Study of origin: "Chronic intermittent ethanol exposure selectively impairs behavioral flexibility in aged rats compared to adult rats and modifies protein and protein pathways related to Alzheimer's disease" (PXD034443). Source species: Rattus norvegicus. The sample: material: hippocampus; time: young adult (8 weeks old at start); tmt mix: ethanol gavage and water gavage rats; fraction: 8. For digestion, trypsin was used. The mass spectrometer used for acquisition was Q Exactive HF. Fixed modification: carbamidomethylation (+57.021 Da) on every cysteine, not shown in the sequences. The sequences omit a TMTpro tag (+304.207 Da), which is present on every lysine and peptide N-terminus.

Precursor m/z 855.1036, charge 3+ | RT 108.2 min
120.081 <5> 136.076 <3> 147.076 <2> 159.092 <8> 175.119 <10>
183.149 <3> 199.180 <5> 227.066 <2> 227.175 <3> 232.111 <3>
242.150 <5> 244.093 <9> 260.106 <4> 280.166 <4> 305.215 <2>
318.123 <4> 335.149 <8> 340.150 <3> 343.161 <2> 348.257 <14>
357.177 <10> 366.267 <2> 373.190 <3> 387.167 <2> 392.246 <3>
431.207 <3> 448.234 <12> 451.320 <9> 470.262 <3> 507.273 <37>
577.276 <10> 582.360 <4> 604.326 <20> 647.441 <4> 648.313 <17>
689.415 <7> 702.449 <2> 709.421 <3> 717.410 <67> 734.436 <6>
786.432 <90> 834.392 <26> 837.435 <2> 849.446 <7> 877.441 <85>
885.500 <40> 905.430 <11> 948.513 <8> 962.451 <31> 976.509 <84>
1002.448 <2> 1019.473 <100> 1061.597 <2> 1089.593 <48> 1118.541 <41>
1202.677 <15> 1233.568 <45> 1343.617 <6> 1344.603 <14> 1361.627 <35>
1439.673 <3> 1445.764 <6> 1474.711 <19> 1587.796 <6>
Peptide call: SDPLCVLLQDVGGAWAELCR
Assignment confidence: secure
Modified residues: only the fixed ones
Formula: C105[13C]7H180N28[15N]2O34S2
Error: -0.2 ppm
Intensity explained: 81%
Cleavages seen: 19 of 19
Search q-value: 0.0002
From protein: Copine-1 (Cpne1, D4A1R8)
Precursor neutral mass: 2562.289 Da
Residues whose order the peaks leave open: none
What each peak is:
m/z 1019.473: y9
m/z 877.441: b5
m/z 976.509: b6
m/z 717.410: b4
m/z 1089.593: b7
m/z 1233.568: y11
m/z 1118.541: y10
m/z 507.273: b2
m/z 1361.627: y12
m/z 962.451: y8
m/z 834.392: y6
m/z 604.326: b3
m/z 1474.711: y13
m/z 648.313: y5
m/z 1202.677: b8
m/z 1344.603: y12-17
m/z 448.234: y3
m/z 905.430: y7
m/z 577.276: y4
m/z 357.177: int LQD
m/z 175.119: y1
m/z 244.093: int QD
m/z 948.513: a6
m/z 335.149: y2
m/z 159.092: Imm-W
m/z 849.446: a5
m/z 689.415: a4
m/z 1445.764: b10
m/z 1587.796: y14
m/z 1343.617: y12-18
m/z 242.150: int LQ
m/z 199.180: int LL-28
m/z 318.123: y2-17
m/z 260.106: int CV
m/z 470.262: int LLQD
m/z 392.246: b1
m/z 227.175: int LL
m/z 232.111: int CV-28
m/z 373.190: int LCV
m/z 431.207: y3-17
m/z 1061.597: a7
m/z 343.161: int QDV
m/z 305.215: cleaved tag
m/z 387.167: int WAE
m/z 1002.448: y9-17